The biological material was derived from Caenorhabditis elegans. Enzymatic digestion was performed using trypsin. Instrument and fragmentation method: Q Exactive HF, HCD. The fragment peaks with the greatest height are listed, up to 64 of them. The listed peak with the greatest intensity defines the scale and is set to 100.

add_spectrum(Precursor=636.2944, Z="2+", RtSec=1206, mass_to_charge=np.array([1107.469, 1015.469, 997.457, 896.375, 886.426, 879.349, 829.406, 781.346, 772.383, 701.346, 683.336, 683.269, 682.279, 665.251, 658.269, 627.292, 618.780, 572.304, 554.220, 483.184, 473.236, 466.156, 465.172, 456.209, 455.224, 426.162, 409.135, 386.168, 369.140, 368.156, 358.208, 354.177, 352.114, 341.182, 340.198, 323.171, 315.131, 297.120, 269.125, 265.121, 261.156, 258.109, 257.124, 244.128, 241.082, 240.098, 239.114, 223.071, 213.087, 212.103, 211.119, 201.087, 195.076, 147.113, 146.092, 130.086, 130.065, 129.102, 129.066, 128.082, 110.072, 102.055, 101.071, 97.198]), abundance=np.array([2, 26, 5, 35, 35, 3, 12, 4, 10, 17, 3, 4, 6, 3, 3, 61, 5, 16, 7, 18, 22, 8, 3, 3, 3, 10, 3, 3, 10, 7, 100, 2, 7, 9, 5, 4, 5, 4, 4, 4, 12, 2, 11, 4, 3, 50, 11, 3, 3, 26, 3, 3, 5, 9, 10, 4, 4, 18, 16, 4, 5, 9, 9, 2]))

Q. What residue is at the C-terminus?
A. The residue is lysine (K).

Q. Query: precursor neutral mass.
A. The calculation (m/z − 1.00728) × 2 returns 1270.574 Da.

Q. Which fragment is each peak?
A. 101.071 = a1+ | 102.055 = E immonium | 129.066 = int GA | 129.102 = y1-H2O+ | 130.086 = y1-NH3+ | 147.113 = y1+ | 201.087 = int AE | 212.103 = int PN | 213.087 = int DP | 239.114 = b2-H2O+ | 240.098 = b2-NH3+ | 244.128 = y2-NH3+ | 257.124 = b2+ | 258.109 = int QE | 261.156 = y2+ | 297.120 = int QEG-H2O | 315.131 = int QEG | 340.198 = y3-H2O+ | 341.182 = y3-NH3+ | 358.208 = y3+ | 368.156 = b3-H2O+ | 369.140 = b3-NH3+ | 386.168 = b3+ | 426.162 = b4-NH3+ | 455.224 = y4-H2O+ | 456.209 = y4-NH3+ | 473.236 = y4+ | 483.184 = b5-NH3+ | 554.220 = b6-NH3+ | 572.304 = y5+ | 627.292 = parent-H2O++ | 682.279 = b7-H2O+ | 683.269 = b7-NH3+ | 683.336 = y6-H2O+ | 701.346 = y6+ | 772.383 = y7+ | 781.346 = b8-H2O+ | 829.406 = y8+ | 886.426 = y9+ | 896.375 = b9-H2O+ | 997.457 = y10-H2O+ | 1015.469 = y10+ | 1107.469 = b11-H2O+

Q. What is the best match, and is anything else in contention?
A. QQEGGAEVDPNK
Assignment confidence: confident, 99%
Other candidates: none found

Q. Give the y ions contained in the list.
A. y1, y2, y3, y4, y5, y6, y7, y8, y9 and y10.

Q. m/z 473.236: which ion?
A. m/z 473.236 is due to y4+, that is, the last 4 residues (DPNK), charge 1+.